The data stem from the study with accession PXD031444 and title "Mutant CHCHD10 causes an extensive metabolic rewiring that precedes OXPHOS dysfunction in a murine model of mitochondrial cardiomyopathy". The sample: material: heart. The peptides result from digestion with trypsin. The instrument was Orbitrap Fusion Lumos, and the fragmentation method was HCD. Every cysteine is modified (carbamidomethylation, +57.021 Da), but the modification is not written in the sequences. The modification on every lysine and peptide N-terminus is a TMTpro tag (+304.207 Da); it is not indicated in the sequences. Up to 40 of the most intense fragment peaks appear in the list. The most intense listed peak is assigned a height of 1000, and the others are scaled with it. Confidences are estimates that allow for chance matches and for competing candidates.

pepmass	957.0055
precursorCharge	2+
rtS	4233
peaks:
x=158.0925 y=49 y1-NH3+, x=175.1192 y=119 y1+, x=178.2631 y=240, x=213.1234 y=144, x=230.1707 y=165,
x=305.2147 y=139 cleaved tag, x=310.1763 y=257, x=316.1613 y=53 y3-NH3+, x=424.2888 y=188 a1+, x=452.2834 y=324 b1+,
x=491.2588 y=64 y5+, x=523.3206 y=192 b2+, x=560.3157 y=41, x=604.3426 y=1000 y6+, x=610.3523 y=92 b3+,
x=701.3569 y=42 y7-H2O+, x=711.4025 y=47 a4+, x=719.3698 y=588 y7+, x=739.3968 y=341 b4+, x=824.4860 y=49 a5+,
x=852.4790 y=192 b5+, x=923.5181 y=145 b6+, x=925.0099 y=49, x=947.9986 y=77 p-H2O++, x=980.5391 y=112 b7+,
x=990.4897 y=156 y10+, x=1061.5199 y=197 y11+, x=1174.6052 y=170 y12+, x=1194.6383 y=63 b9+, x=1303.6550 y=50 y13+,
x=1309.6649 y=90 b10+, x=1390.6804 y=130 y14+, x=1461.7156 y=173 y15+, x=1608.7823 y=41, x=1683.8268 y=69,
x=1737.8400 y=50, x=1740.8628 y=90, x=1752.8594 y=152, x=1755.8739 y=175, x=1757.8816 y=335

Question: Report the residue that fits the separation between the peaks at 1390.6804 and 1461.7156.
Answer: Difference 71.0352, in line with alanine (A) (residue mass 71.0371).

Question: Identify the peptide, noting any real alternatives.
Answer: FASEIAGVDDLGTTGR, firm, 99%

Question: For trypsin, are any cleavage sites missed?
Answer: No missed cleavages.

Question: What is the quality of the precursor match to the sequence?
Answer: The deviation from the calculated m/z of 957.0004 is +5.3 ppm.

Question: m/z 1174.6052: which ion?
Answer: The peak at m/z 1174.6052 belongs to y12+, i.e. the last 12 residues (IAGVDDLGTTGR), charge 1+.